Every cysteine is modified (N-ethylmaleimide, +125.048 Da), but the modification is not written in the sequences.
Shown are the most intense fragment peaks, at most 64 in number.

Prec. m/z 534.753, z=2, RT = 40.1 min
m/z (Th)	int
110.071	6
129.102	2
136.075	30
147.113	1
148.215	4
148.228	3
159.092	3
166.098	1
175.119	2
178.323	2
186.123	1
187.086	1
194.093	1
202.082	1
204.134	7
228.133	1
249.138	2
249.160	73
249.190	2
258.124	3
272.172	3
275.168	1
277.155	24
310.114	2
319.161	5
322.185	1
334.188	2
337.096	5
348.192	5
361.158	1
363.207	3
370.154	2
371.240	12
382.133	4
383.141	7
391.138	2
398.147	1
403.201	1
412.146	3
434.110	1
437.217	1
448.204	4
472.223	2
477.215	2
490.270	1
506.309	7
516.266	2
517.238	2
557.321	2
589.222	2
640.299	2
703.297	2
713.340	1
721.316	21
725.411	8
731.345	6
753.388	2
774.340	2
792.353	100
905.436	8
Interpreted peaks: y_1 147.11, y_2 204.13, y_3 319.16, y_4 448.20, y_6 721.32, y_6++ 361.16, y_7 792.35, y_8 905.44, b_2 277.16, b_3 348.19, y_1-H2O 129.10, y_2-H2O 186.12, y_7-H2O 774.34, b_4-H2O 516.27, a_2 249.16, internal AW 258.12, imm. Y 136.08, imm. W 159.09
Match: YIAWSEDGK
ID confidence: very strong
Lower-ranked matches: n/a
Modifications: none | Explained intensity: 71% | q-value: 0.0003 | Measured neutral mass: 1067.491 Da | Residues whose order the peaks leave open: W4-S5

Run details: The study covers Yarrowia lipolytica and Rhodotorula toruloides. Experimental condition: strain: IFO0880; material: cells; method: label-free data-dependent acquisition, Orbitrap Fusion Lumos. Protease used: trypsin. Method used for fragmentation: HCD.